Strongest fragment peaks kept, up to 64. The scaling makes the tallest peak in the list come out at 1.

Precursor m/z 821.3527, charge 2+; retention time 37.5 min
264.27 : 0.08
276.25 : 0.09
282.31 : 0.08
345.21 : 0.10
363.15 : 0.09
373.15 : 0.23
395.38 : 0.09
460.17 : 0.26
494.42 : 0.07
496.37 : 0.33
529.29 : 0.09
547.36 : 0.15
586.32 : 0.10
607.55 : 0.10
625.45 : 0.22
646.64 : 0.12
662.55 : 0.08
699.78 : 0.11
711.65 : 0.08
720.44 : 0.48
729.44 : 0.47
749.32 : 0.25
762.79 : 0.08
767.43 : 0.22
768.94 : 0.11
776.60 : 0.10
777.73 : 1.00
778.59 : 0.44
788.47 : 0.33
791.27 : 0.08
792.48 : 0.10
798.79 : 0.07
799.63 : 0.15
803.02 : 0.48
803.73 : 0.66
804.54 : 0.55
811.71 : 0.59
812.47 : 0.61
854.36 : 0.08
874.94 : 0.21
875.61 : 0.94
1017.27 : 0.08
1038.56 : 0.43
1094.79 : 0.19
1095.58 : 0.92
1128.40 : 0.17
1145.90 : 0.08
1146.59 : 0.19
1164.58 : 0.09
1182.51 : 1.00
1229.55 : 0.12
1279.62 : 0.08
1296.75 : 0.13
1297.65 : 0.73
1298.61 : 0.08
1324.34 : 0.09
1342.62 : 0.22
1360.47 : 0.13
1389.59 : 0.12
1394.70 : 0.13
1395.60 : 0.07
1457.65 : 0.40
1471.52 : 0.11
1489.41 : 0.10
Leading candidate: SPC(+57.02)DSGYSYETIEK(+6.02)
Probability correct: 0.99
Monoisotopic mass: 1640.6971 Da
Share of listed intensity explained: 64%
Backbone bonds with an ion: 12 of 13
Species: Mus musculus
Precursor neutral mass: 1640.691 Da
Stretches of unproven order: E13-K14
What each peak is: 264.27 [y2-H2O], 282.31 [y2], 345.21 [b3], 395.38 [y3], 460.17 [b4], 496.37 [y4], 529.29 [b5-H2O], 547.36 [b5], 586.32 [b6-H2O], 625.45 [y5], 729.44 [y12^2+], 749.32 [b7-H2O], 767.43 [b7], 768.94 [y13-H2O^2+], 777.73 [y13^2+], 788.47 [y6], 812.47 [precursor-H2O^2+], 854.36 [b8], 875.61 [y7], 1017.27 [b9], 1038.56 [y8], 1095.58 [y9], 1128.40 [b10-H2O], 1146.59 [b10], 1164.58 [y10-H2O], 1182.51 [y10], 1229.55 [b11-H2O], 1279.62 [y11-H2O], 1297.65 [y11], 1298.61 [y11 iso1], 1342.62 [b12-H2O], 1360.47 [b12], 1457.65 [y12], 1471.52 [b13-H2O]

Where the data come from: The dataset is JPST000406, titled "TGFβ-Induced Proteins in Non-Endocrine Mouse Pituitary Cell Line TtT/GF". The sample was sourced from Mus musculus. The sample: strain: TtT/GF; material: cultured cells; silac mix: vehicle (light) and TGFβ (heavy); fraction: fraction 2. Protease: trypsin. Acquisition instrument: LTQ Orbitrap. MS2 resolution: low (0.5 m/z tolerance).